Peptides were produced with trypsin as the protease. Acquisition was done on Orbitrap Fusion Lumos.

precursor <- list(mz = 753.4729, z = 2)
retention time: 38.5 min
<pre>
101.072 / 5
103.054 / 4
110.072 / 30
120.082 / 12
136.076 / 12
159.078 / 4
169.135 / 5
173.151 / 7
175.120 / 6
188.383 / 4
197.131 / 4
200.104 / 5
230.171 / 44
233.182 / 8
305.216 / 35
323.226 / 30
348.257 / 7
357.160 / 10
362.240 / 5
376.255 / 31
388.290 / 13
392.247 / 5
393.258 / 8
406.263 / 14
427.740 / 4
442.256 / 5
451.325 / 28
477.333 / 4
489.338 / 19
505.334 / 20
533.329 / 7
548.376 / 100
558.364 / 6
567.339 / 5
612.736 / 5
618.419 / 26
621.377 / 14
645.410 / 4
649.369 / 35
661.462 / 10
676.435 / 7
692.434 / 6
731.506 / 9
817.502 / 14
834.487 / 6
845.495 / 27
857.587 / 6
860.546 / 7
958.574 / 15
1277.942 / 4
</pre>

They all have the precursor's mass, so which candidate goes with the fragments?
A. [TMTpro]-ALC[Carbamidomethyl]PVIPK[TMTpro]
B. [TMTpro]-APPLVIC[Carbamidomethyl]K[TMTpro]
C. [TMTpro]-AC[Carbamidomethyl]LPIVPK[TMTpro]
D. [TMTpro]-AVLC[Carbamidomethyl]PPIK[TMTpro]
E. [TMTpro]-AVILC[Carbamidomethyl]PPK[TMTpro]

Selected: A, [TMTpro]-ALC[Carbamidomethyl]PVIPK[TMTpro]. The matched b and y ions number 9 for A, 2 for B, 6 for C, 4 for D and 4 for E.

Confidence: near certain, 99%
Matched peaks: 169.14 -> int. PV-CO | 197.13 -> int. PV | 305.22 -> whole tag | 348.26 -> a1+ | 357.16 -> int. C[Carbamidomethyl]PV | 376.26 -> b1+ | 451.33 -> y1+ | 489.34 -> b2+ | 548.38 -> y2+ | 621.38 -> a3+ | 649.37 -> b3+ | 661.46 -> y3+ | 817.50 -> a5+ | 845.50 -> b5+ | 857.59 -> y5+ | 958.57 -> b6+